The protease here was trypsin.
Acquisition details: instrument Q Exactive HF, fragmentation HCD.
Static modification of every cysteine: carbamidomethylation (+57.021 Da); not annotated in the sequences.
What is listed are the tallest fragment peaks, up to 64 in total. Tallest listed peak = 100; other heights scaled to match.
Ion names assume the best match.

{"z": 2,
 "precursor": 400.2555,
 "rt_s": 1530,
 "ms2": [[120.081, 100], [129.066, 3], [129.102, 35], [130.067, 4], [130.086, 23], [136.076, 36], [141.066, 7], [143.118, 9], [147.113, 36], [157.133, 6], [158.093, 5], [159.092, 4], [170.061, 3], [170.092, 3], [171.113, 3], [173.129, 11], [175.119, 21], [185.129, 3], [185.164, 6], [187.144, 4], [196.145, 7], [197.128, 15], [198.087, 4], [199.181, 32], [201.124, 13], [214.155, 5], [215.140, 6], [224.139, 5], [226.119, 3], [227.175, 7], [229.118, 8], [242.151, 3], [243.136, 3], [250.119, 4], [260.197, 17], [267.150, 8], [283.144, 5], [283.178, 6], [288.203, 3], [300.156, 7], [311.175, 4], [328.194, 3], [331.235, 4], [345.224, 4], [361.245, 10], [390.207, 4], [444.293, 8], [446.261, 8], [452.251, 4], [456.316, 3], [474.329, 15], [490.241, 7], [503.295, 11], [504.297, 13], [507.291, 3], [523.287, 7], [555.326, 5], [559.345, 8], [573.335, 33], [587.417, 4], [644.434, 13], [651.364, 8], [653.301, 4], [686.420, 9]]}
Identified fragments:
y1	175.119
y3	345.224
y4	444.293
y5	573.335
y6	686.420
b2	227.175
y1-NH3	158.093
y3-NH3	328.194
y5-H2O	555.326
a2	199.181
Best candidate: IIEVLGR (65%); alternatively LIIDGLR (25%)